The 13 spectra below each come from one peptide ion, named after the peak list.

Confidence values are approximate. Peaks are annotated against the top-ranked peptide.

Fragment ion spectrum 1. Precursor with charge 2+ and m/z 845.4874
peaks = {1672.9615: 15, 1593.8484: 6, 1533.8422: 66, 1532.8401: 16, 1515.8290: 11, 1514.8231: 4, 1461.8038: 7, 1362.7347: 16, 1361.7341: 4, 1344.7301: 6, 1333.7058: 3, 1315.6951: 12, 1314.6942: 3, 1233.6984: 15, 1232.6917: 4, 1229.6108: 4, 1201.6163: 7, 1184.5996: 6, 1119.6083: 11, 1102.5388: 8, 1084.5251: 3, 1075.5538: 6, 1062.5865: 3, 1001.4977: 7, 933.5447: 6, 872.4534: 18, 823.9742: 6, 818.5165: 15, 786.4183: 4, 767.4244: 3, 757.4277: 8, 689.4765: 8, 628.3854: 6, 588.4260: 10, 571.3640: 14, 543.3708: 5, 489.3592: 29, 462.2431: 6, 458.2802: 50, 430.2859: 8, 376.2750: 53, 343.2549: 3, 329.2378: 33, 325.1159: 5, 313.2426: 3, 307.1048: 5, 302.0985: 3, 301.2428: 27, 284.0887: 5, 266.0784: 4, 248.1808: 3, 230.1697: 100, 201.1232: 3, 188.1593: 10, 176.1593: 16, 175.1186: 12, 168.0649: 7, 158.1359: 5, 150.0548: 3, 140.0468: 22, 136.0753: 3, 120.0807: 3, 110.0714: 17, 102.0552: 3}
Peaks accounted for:
230.1697	tag ion
376.2750	y1
458.2802	b2
329.2378	b1
489.3592	y2
301.2428	a1
872.4534	b6
818.5165	y5
571.3640	b3
1119.6083	y8
588.4260	y3
1102.5388	b8
757.4277	b5
430.2859	a2
689.4765	y4
1001.4977	b7
1201.6163	b9
933.5447	y6
628.3854	b4
284.0887	internal-GED-H2O
543.3708	a3
1361.7341	y10
1232.6917	y9
1062.5865	y7
302.0985	internal-GED
1314.6942	b10
102.0552	imm. E
1084.5251	b8-H2O
201.1232	internal-TV
Interpretation: (tmt)-VEIGEDETVLK(tmt)
Chance of being right: 0.99
Precursor mass error: +0.0 ppm
Explained intensity: 58%

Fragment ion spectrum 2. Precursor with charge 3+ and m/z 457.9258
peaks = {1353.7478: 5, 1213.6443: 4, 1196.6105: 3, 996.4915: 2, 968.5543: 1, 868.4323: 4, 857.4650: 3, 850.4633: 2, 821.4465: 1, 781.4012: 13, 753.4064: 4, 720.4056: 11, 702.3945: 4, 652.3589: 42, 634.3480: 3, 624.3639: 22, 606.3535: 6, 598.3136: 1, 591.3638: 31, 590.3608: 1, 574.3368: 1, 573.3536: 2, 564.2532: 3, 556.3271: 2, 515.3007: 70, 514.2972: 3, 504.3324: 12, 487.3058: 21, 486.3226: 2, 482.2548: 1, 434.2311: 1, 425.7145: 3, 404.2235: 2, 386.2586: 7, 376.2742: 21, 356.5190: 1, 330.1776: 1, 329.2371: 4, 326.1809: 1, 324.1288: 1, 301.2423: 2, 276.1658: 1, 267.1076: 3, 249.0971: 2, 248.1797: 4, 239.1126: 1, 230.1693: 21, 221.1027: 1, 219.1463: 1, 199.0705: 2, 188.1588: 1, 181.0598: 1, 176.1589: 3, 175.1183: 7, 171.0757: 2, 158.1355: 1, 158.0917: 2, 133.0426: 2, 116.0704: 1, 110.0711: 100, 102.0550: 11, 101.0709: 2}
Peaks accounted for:
110.0711	imm. H
515.3007	b3
652.3589	b4
591.3638	y3
624.3639	a4
230.1693	tag ion
376.2742	y1
487.3058	a3
781.4012	b5
504.3324	y2
720.4056	y4
102.0550	imm. E
386.2586	b2
753.4064	a5
702.3945	y4-H2O
329.2371	b1
868.4323	b6
634.3480	b4-H2O
425.7145	b6-H2O++
267.1076	internal-EH
857.4650	y5
101.0709	imm. Q
486.3226	y2-H2O
301.2423	a1
249.0971	internal-EH-H2O
573.3536	y3-H2O
996.4915	b7
574.3368	y3-NH3
324.1288	internal-GEH
239.1126	internal-EH-CO
Interpretation: (tmt)-VGEHESQK(tmt)
Chance of being right: 0.99
Precursor mass error: -0.3 ppm
Explained intensity: 86%

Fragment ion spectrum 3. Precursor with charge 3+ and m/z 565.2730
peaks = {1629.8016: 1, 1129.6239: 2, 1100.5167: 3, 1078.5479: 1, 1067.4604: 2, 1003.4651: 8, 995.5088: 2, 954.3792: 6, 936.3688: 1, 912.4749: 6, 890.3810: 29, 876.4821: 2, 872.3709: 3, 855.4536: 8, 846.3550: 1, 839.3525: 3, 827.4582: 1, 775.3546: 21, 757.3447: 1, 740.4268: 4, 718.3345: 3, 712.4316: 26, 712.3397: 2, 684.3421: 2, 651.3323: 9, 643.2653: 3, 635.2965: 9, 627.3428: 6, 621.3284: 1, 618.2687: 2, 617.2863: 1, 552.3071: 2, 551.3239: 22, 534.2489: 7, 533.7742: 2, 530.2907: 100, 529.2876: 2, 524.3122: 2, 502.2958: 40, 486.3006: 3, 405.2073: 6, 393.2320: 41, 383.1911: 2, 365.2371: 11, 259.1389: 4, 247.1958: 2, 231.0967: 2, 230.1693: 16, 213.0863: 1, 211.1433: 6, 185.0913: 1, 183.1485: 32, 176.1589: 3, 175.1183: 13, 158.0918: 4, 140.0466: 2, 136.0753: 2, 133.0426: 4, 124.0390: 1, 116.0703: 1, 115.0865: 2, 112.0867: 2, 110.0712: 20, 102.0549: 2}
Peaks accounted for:
530.2907	b2
393.2320	b1
502.2958	a2
183.1485	internal-PL-CO
890.3810	y8-CH4SO
712.4316	a4
775.3546	y7-CH4SO
110.0712	imm. H
230.1693	tag ion
175.1183	y1
365.2371	a1
635.2965	y5
855.4536	b5
1003.4651	y9-CH4SO
534.2489	y4
211.1433	internal-PL
954.3792	y8
912.4749	b6
627.3428	b3
405.2073	y3
158.0918	y1-NH3
740.4268	b4
259.1389	y2-NH3
718.3345	y6-CH4SO
1100.5167	y10-CH4SO
839.3525	y7
112.0867	imm. R-NH3
995.5088	b7-CH4SO
383.1911	internal-PLDG
231.0967	internal-TE
618.2687	y5-NH3
102.0549	imm. E
1067.4604	y9
136.0753	imm. Y
936.3688	y8-H2O
617.2863	y5-H2O
213.0863	internal-TE-H2O
827.4582	a5
Interpretation: (tmt)-YHPLDGM(ox)TEETR
Chance of being right: 0.99
Precursor mass error: -0.5 ppm
Explained intensity: 85%

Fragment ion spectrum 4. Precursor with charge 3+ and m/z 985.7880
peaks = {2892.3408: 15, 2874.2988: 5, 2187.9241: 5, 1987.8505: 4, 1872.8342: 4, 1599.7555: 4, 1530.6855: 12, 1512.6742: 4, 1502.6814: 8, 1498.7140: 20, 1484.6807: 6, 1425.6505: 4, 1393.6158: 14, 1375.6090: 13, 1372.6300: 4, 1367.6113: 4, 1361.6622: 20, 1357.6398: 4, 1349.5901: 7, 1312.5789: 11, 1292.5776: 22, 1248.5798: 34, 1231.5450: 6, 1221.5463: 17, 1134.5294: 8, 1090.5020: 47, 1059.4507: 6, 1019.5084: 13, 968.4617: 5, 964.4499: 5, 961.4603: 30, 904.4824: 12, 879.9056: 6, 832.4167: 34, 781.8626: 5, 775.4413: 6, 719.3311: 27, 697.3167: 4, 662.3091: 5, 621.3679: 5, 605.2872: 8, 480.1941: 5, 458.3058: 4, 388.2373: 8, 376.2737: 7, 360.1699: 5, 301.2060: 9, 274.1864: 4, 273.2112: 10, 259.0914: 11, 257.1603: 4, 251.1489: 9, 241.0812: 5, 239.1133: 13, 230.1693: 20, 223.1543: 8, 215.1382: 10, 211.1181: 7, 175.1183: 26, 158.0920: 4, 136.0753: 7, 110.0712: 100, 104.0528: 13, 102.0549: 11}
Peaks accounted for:
110.0712	imm. H
1090.5020	b9
1248.5798	y11-CH4SO
832.4167	b7
961.4603	b8
719.3311	b6
175.1183	y1
1292.5776	b11
1361.6622	y12-CH4SO
230.1693	tag ion
1498.7140	y13-CH4SO
1221.5463	b10
1393.6158	b12
239.1133	internal-TH
104.0528	imm. M
1019.5084	y9-CH4SO
1375.6090	b12-H2O
1530.6855	b13
904.4824	y8-CH4SO
259.0914	internal-EE
102.0549	imm. E
1312.5789	y11
273.2112	a1
301.2060	b1
251.1489	internal-HL
388.2373	b2
1502.6814	a13
223.1543	internal-HL-CO
605.2872	b4
136.0753	imm. Y
211.1181	internal-TH-CO
775.4413	y7-CH4SO
2187.9241	b19
662.3091	b5
781.8626	y13++
964.4499	p-CH4SO+++
621.3679	y5
241.0812	internal-EE-H2O
1987.8505	b17
1512.6742	b13-H2O
458.3058	y4
1425.6505	y12
257.1603	y2-NH3
274.1864	y2
1872.8342	b16
158.0920	y1-NH3
Interpretation: (tmt)-ASGC(cam)GGLEEMATHLNDDEAM(ox)YALVR
Chance of being right: 0.99
Precursor mass error: +0.4 ppm
Explained intensity: 86%

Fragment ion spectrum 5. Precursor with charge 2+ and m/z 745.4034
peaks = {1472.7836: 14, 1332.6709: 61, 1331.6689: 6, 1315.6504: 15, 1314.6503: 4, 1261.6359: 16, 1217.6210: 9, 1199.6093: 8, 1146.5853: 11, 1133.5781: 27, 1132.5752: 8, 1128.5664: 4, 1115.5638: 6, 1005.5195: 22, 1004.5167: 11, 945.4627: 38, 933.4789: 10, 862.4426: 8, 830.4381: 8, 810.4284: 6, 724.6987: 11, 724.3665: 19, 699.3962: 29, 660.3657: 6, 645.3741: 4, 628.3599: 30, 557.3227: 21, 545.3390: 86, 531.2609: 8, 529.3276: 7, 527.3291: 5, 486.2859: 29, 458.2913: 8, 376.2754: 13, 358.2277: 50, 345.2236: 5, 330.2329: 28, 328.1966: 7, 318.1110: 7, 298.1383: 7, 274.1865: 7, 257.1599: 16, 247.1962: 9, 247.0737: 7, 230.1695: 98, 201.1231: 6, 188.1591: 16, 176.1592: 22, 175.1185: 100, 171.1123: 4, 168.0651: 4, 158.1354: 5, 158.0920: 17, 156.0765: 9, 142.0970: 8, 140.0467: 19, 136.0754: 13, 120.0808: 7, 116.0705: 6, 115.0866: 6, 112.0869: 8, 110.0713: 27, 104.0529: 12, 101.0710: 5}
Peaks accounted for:
175.1185	y1
230.1695	tag ion
545.3390	y5
358.2277	b1
945.4627	b7
628.3599	b4
486.2859	b2
699.3962	b5
330.2329	a1
557.3227	b3
158.0920	y1-NH3
257.1599	y2-NH3
104.0529	imm. M
1004.5167	y10
933.4789	y9
830.4381	b6
458.2913	a2
862.4426	y8
112.0869	imm. R-NH3
1132.5752	y11
529.3276	a3
328.1966	y3-NH3
318.1110	internal-AMD
247.0737	internal-MD
274.1865	y2
660.3657	y6
201.1231	internal-LS
101.0710	imm. Q
527.3291	y5-H2O
345.2236	y3
171.1123	internal-AV
Interpretation: (tmt)-QQAAAMDLSAVR
Chance of being right: 0.99
Precursor mass error: +0.1 ppm
Explained intensity: 62%

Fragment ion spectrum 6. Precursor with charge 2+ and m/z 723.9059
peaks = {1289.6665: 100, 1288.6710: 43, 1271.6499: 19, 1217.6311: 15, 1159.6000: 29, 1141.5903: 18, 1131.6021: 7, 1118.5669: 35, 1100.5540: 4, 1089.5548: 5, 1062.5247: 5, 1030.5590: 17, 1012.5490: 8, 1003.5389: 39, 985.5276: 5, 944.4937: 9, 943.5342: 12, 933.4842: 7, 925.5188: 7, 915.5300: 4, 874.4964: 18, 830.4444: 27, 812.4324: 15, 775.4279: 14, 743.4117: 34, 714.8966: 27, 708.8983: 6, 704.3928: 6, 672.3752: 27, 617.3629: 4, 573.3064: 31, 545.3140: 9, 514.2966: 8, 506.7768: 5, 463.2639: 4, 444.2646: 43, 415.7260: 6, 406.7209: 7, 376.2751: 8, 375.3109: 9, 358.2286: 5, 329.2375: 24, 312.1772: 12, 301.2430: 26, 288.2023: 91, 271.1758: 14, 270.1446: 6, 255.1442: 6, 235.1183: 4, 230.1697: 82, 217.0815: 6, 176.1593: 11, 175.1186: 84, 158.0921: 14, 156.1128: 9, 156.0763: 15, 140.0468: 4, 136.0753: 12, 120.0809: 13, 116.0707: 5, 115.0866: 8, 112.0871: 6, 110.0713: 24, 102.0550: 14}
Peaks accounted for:
288.2023	y2
175.1186	y1
230.1697	tag ion
444.2646	b2
1003.5389	y9
1118.5669	y10
743.4117	b5
573.3064	b3
1159.6000	b9
714.8966	p-H2O++
830.4444	b6
672.3752	b4
301.2430	a1
329.2375	b1
1141.5903	b9-H2O
874.4964	y8
1030.5590	b8
812.4324	b6-H2O
775.4279	y7
158.0921	y1-NH3
271.1758	y2-NH3
102.0550	imm. E
943.5342	b7
545.3140	a3
1012.5490	b8-H2O
925.5188	b7-H2O
1131.6021	a9
217.0815	internal-SE
704.3928	y6
112.0871	imm. R-NH3
985.5276	y9-H2O
915.5300	a7
1100.5540	y10-H2O
617.3629	y5
Interpretation: (tmt)-VDEVASLSEIR
Chance of being right: 0.99
Precursor mass error: +3.0 ppm
Explained intensity: 67%

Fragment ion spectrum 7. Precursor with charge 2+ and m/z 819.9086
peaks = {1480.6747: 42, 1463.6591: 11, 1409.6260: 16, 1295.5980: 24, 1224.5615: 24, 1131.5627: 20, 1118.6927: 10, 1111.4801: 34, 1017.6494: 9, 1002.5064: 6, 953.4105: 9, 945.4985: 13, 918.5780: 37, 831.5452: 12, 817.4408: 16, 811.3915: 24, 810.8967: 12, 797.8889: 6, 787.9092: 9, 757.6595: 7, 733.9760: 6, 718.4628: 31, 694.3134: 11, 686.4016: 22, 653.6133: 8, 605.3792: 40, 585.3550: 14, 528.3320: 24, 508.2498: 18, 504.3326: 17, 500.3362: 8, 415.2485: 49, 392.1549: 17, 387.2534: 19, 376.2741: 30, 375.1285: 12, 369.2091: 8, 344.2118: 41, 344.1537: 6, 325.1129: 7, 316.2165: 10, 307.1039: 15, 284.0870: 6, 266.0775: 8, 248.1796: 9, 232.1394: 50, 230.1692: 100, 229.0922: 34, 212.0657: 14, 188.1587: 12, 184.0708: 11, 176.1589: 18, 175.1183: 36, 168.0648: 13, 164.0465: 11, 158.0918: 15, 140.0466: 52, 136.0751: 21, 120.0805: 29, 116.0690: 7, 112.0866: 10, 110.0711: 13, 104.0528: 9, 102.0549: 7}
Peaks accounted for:
230.1692	tag ion
232.1394	y2
415.2485	b2
344.2118	b1
175.1183	y1
1111.4801	y10
120.0805	imm. F
1295.5980	y12
528.3320	b3
811.3915	p-NH3++
1224.5615	y11
686.4016	b5
1131.5627	b9
387.2534	a2
508.2498	y4
817.4408	b6
158.0918	y1-NH3
585.3550	b4
945.4985	b7
810.8967	p-H2O++
694.3134	y6
316.2165	a1
112.0866	imm. R-NH3
104.0528	imm. M
953.4105	y8
500.3362	a3
102.0549	imm. E
344.1537	y3-NH3
Interpretation: (tmt)-NALGTMQGEFEGR
Chance of being right: 0.99
Precursor mass error: -0.5 ppm
Explained intensity: 53%

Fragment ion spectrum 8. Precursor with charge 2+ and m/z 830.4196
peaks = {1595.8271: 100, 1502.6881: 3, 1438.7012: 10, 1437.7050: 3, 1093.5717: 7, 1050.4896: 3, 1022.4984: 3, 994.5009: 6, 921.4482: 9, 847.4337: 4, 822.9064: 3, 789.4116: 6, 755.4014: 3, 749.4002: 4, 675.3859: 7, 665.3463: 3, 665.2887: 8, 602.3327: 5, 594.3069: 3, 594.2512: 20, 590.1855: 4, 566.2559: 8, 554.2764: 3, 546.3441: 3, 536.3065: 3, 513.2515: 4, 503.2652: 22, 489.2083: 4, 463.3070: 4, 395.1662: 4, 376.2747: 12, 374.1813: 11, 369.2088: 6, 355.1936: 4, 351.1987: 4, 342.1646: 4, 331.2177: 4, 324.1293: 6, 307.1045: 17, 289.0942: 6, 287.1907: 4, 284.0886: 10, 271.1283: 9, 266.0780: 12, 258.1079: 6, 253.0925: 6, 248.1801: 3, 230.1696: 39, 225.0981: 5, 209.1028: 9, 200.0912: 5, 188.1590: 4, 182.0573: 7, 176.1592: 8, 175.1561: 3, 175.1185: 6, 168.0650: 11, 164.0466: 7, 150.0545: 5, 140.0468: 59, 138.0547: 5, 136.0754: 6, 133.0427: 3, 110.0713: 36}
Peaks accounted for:
230.1696	tag ion
503.2652	b3
376.2747	y1
921.4482	b7
675.3859	y4-CH4SO
1093.5717	y8-CH4SO
994.5009	y7-CH4SO
602.3327	b4
331.2177	b1
749.4002	b5
847.4337	y6-CH4SO
463.3070	y2
546.3441	y3-CH4SO
1022.4984	a8
1050.4896	b8
Interpretation: (tmt)-TGDVFGDEM(ox)SK(tmt)
Chance of being right: 0.90
Precursor mass error: +1.2 ppm
Explained intensity: 22%

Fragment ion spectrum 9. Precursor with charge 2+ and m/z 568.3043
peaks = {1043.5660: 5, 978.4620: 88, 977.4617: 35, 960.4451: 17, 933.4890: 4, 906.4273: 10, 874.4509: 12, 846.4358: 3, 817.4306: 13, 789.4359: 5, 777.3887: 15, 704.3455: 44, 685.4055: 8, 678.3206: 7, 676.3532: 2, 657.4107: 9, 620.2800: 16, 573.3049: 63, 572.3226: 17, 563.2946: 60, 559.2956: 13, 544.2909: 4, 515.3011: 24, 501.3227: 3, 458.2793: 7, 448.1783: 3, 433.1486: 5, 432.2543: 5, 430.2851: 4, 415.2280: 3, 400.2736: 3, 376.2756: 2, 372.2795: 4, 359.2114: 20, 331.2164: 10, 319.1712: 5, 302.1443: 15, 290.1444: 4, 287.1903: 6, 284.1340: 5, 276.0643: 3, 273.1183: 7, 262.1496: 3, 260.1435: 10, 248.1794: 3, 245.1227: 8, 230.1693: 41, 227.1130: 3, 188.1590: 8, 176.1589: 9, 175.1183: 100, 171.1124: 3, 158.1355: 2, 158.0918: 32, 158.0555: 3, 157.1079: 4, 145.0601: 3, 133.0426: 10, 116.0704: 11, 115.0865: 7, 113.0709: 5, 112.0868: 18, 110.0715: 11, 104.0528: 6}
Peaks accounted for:
175.1183	y1
573.3049	b3
563.2946	y5
704.3455	b4
230.1693	tag ion
158.0918	y1-NH3
359.2114	b1
112.0868	imm. R-NH3
777.3887	y7
302.1443	y3-NH3
559.2956	p-H2O++
817.4306	b5
874.4509	b6
331.2164	a1
245.1227	y2-NH3
678.3206	y6
458.2793	b2
104.0528	imm. M
432.2543	y4
319.1712	y3
789.4359	a5
430.2851	a2
157.1079	y1-H2O
415.2280	y4-NH3
262.1496	y2
145.0601	internal-GS
171.1124	internal-LG
676.3532	a4
Interpretation: (tmt)-EVDMLGSR
Chance of being right: 0.99
Precursor mass error: +3.0 ppm
Explained intensity: 59%

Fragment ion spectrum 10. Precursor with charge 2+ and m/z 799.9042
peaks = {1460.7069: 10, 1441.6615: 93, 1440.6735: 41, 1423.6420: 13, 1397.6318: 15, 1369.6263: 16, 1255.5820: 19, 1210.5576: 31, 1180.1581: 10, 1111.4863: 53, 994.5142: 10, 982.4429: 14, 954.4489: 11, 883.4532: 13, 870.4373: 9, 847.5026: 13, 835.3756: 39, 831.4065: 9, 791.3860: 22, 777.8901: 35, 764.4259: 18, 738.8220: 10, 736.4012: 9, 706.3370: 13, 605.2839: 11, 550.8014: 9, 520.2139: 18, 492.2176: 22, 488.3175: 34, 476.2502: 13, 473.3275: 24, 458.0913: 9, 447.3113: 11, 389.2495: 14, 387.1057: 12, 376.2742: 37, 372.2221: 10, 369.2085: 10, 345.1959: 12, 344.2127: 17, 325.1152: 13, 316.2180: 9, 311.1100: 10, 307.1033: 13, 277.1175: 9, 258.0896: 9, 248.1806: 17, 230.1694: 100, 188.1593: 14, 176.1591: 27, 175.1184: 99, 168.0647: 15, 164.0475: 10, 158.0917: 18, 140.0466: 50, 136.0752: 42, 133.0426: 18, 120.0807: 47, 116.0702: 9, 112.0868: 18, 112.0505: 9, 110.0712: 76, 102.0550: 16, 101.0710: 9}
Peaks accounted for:
230.1694	tag ion
175.1184	y1
1111.4863	b7
120.0807	imm. F
835.3756	b5
488.3175	y4
1210.5576	b8
791.3860	p-NH3++
1255.5820	y10
112.0868	imm. R-NH3
133.0426	imm. C(cam)
764.4259	y6
158.0917	y1-NH3
344.2127	b1
102.0550	imm. E
982.4429	b6
389.2495	y3
706.3370	b4
476.2502	a2
954.4489	a6
605.2839	b3
372.2221	y3-NH3
994.5142	y8
316.2180	a1
Interpretation: (tmt)-NC(cam)TTEFEVLTR
Chance of being right: 0.99
Precursor mass error: -2.2 ppm
Explained intensity: 45%

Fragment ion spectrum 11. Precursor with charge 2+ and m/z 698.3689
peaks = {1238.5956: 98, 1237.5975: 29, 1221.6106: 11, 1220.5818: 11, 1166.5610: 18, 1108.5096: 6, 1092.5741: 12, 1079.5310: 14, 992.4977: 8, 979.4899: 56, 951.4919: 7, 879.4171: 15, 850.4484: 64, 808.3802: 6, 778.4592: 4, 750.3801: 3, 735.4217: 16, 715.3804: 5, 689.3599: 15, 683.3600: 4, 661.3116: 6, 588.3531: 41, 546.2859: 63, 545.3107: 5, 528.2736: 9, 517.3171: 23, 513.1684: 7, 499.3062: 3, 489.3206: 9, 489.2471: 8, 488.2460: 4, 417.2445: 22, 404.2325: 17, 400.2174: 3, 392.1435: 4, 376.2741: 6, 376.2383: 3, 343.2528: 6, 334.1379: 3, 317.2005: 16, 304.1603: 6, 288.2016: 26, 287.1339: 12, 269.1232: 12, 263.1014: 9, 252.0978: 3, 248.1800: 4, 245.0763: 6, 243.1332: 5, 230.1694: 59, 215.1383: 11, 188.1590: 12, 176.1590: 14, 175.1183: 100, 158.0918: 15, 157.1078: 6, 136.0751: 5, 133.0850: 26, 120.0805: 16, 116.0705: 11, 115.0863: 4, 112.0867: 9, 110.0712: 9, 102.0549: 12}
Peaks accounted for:
175.1183	y1
850.4484	b6
546.2859	y4
230.1694	tag ion
979.4899	b7
588.3531	b4
517.3171	b3
417.2445	y3
404.2325	b2
735.4217	b5
120.0805	imm. F
317.2005	b1
689.3599	p-H2O++
158.0918	y1-NH3
879.4171	y7
1079.5310	y9
102.0549	imm. E
287.1339	y2-NH3
1092.5741	b8
1221.6106	b9
215.1383	internal-EI-CO
112.0867	imm. R-NH3
528.2736	y4-H2O
263.1014	internal-FD
489.3206	a3
992.4977	y8
951.4919	a7
245.0763	internal-DE
808.3802	y6
661.3116	y5
304.1603	y2
157.1078	y1-H2O
243.1332	internal-EI
392.1435	internal-FDE
488.2460	y8-NH3++
499.3062	b3-H2O
334.1379	internal-AFD
376.2383	a2
400.2174	y3-NH3
Interpretation: (tmt)-SSLAFDEIER
Chance of being right: 0.99
Precursor mass error: -0.9 ppm
Explained intensity: 68%

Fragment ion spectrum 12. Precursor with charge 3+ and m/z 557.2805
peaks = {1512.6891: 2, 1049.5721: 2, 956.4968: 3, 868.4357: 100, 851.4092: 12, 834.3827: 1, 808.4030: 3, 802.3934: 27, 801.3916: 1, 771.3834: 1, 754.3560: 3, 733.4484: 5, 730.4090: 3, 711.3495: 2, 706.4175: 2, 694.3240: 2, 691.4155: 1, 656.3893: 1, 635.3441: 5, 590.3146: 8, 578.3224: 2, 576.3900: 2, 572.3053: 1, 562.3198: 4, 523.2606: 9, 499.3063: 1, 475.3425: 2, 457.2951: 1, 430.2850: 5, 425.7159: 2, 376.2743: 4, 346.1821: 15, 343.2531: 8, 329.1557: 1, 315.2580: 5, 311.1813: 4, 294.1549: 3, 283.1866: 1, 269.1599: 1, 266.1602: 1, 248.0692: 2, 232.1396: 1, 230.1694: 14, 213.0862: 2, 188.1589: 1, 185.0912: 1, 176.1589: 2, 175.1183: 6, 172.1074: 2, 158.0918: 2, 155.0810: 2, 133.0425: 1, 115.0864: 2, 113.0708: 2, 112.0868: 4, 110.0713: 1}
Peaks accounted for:
868.4357	y8
802.3934	b5
346.1821	y3
230.1694	tag ion
851.4092	y8-NH3
523.2606	internal-PDPGR
590.3146	b3
343.2531	b1
175.1183	y1
430.2850	b2
315.2580	a1
311.1813	internal-PGR
112.0868	imm. R-NH3
562.3198	a3
754.3560	y7-NH3
158.0918	y1-NH3
213.0862	internal-PD
155.0810	internal-PG
425.7159	y8-H2O++
248.0692	internal-SC(cam)
329.1557	y3-NH3
572.3053	b3-H2O
133.0425	imm. C(cam)
771.3834	y7
232.1396	y2
185.0912	internal-PD-CO
Interpretation: (tmt)-ISC(cam)PDPGRPDNGR
Chance of being right: 0.99
Precursor mass error: -0.5 ppm
Explained intensity: 79%

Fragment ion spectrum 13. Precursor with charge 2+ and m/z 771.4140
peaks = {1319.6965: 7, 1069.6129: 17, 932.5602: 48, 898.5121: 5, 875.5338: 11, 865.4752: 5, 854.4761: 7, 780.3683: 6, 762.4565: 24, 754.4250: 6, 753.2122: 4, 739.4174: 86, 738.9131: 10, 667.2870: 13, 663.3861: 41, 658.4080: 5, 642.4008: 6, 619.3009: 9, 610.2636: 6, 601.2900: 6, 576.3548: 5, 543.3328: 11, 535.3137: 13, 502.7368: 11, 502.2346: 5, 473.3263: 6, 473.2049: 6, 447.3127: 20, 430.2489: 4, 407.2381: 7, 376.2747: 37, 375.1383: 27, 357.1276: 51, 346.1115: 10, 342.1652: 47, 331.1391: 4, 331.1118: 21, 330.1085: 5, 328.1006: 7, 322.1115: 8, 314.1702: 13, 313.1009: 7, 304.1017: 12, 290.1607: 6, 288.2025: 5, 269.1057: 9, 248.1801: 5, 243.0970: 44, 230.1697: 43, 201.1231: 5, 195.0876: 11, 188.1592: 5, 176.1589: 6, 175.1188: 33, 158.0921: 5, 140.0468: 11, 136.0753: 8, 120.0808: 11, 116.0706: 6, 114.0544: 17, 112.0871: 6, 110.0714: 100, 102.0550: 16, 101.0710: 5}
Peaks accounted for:
110.0714	imm. H
932.5602	y7
342.1652	b3
243.0970	b2
230.1697	tag ion
663.3861	y4
376.2747	y1
762.4565	y5
447.3127	y2
1069.6129	y8
114.0544	b1
102.0550	imm. E
314.1702	a3
535.3137	y8++
667.2870	b6
195.0876	internal-HG
875.5338	y6
269.1057	internal-MH
407.2381	internal-HGLV
780.3683	b7
473.2049	b4
610.2636	b5
576.3548	y3
Interpretation: (ac)-AEVMHGLVSEAK(tmt)
Chance of being right: 0.99
Precursor mass error: +0.8 ppm
Explained intensity: 54%

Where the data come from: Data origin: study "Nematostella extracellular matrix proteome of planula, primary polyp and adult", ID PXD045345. Species of origin: Nematostella vectensis. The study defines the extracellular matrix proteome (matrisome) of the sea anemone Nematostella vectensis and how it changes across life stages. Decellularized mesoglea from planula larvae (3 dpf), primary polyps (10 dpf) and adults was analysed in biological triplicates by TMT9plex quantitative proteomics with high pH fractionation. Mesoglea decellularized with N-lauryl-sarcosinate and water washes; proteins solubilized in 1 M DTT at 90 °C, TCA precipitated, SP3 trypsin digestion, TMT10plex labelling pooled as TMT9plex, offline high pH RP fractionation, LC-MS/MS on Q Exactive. Proteins were proteolysed with trypsin. For these measurements the instrument was Q Exactive.